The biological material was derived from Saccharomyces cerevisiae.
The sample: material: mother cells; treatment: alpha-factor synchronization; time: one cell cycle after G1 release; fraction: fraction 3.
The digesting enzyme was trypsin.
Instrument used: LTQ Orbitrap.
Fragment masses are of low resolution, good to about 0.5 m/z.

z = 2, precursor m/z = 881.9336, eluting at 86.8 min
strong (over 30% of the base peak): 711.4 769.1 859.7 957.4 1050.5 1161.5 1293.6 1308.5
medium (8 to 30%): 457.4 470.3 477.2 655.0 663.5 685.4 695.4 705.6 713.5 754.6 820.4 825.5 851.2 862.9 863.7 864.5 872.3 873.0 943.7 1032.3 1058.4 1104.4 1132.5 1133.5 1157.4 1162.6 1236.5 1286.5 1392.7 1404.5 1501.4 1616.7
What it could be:
1. ILDIFGFHDVESQDK | 0.99
Modified residues: none
Elemental formula: C80H119N19O26
Theoretical neutral mass: 1761.8574 Da
Mass error: -2.7 ppm
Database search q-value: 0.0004
Protein match: Probable dipeptidyl peptidase 3 (YOL057W, Q08225)
Neutral mass: 1761.853 Da
Residues the ladder does not order: S12-D14
Labelled peaks: 470.3 (y8-H2O 2+) | 477.2 (y4) | 655.0 (y11 2+) | 711.4 (y12 2+) | 769.1 (y13 2+) | 820.4 (y7) | 825.5 (y14 2+) | 873.0 (precursor-H2O 2+) | 957.4 (y8) | 1058.4 (b9) | 1104.4 (y9) | 1157.4 (b10) | 1161.5 (y10) | 1162.6 (y10 isotope) | 1286.5 (b11) | 1308.5 (y11) | 1616.7 (b14)